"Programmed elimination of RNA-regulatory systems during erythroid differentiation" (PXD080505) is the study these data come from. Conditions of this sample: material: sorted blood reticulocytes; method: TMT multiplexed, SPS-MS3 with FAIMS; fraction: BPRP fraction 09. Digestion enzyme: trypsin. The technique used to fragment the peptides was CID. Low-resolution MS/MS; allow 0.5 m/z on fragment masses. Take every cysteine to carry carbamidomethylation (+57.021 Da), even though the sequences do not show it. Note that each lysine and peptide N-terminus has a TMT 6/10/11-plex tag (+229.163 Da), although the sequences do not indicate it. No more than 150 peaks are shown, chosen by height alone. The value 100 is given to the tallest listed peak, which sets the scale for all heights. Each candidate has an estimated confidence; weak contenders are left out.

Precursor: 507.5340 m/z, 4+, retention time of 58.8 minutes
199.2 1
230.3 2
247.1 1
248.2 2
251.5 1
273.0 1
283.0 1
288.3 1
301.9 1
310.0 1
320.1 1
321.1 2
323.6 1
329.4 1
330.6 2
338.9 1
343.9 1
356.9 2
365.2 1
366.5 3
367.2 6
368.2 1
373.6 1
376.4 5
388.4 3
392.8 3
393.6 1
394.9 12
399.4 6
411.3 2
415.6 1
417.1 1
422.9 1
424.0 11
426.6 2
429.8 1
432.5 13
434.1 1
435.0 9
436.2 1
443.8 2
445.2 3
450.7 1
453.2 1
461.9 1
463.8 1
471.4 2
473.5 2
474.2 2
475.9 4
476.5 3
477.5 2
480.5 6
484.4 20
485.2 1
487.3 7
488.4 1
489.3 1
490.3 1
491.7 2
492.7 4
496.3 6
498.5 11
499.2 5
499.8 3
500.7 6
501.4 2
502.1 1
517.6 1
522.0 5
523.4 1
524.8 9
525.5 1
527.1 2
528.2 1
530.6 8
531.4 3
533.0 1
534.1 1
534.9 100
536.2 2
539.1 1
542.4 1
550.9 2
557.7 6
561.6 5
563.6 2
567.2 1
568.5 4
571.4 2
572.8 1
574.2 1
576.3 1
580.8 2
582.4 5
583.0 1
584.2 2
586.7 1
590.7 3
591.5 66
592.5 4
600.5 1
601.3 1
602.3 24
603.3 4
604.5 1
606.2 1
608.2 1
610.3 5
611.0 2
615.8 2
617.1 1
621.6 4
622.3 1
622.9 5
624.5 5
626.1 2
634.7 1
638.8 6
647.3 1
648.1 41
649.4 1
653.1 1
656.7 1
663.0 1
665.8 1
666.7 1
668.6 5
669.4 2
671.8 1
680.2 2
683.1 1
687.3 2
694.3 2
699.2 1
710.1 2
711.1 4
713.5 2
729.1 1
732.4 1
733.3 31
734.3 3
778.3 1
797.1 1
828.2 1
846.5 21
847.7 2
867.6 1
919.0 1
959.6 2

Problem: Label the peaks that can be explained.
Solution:
534.9,y7++
591.5,y8++
648.1,y9++
733.3,b4+
602.3,b3+
846.5,b5+
484.4,y6++
432.5,y9+++
394.9,y8+++
424.0,b5++
435.0,y5++
530.6,b7++
376.4,y1+
603.3,b3+ isotope
734.3,b4+ isotope

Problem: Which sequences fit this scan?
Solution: ENEMLITVAHFHK
How sure: 99%